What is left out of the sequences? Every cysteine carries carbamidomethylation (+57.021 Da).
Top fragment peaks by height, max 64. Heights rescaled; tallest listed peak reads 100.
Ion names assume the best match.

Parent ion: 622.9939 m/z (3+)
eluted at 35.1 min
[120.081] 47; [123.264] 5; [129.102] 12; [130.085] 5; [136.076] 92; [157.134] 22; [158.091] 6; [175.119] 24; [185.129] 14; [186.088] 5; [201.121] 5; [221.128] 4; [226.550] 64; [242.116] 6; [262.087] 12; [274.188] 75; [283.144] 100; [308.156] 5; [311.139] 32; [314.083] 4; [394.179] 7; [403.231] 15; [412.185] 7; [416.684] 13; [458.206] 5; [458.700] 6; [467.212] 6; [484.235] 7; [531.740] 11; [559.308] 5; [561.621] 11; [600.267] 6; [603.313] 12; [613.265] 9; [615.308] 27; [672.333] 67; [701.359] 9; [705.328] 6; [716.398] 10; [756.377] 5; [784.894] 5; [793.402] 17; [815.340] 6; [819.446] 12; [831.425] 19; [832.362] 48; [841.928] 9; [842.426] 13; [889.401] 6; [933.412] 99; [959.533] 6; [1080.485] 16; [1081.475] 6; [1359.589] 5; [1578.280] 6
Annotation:
175.119,y1
274.188,y2
603.313,y5
716.398,y6
831.425,y7
793.402,y14 2+
841.928,y15 2+
561.621,y15 3+
185.129,b2
158.091,y1-NH3
756.377,y13-NH3 2+
784.894,y14-NH3 2+
157.134,a2
842.426,y15 2+ iso1
Suggested sequence: LAPGQVNNNKDLDVDVR (very high, 99%)
Modifications: none | Matched intensity: 23% | Cleavages seen: 7 of 16 | Order taken from the database: L1-A2, G4-K10, D13-D15
Looks chimeric with: YFTCGPDEVR, charge 2, m/z 622.27; its peaks: b2 311.139, y3 403.231, b3 412.185, y5 615.308, y6 672.333, y7 832.362, y8 933.412, y9 1080.485

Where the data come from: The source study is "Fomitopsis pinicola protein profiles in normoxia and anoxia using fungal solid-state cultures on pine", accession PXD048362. The sample derives from Fomitopsis pinicola. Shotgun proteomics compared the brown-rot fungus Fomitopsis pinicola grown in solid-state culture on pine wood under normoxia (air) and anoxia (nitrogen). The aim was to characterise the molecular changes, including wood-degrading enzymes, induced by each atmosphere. Protein cleavage by trypsin. Recorded on Orbitrap Exploris 480.